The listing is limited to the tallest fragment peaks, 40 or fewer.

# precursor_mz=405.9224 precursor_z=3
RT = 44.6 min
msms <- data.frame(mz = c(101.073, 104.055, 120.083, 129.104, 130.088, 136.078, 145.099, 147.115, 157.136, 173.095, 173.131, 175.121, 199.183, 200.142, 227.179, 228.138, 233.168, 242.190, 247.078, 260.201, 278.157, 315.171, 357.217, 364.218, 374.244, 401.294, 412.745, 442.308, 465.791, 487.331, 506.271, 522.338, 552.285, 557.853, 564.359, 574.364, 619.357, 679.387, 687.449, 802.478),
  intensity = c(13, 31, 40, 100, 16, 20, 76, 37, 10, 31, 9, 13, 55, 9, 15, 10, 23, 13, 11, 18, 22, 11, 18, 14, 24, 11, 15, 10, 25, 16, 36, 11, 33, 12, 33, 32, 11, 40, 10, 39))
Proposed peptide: TALKDISINIK 0.99
Modifications: none; Formula: C54H98N14O17; Precursor mass error: +18.0 ppm; Share of listed intensity explained: 50%; Backbone bonds with an ion: 10 of 10; Source protein: ABC transporter ATP-binding protein (BTBSAS_90116, A0A1D2LPR8); Protein positions: 20-30
Ion assignments: 129.104 is y1-H2O, 145.099 is a2, 802.478 is y7, 147.115 is y1, 574.364 is y5, 173.095 is b2, 465.791 is y8 2+, 374.244 is y3, 357.217 is y3-NH3, 260.201 is y2, 487.331 is y4, 130.088 is y1-NH3, 242.190 is y2-H2O, 557.853 is y10 2+, 315.171 is int. SIN, 522.338 is y9 2+, 687.449 is y6

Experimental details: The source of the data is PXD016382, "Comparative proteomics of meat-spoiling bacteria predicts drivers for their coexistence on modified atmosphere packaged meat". Enzyme used for proteolysis: trypsin. For these measurements the instrument was Q Exactive HF-X and fragmentation was done by HCD.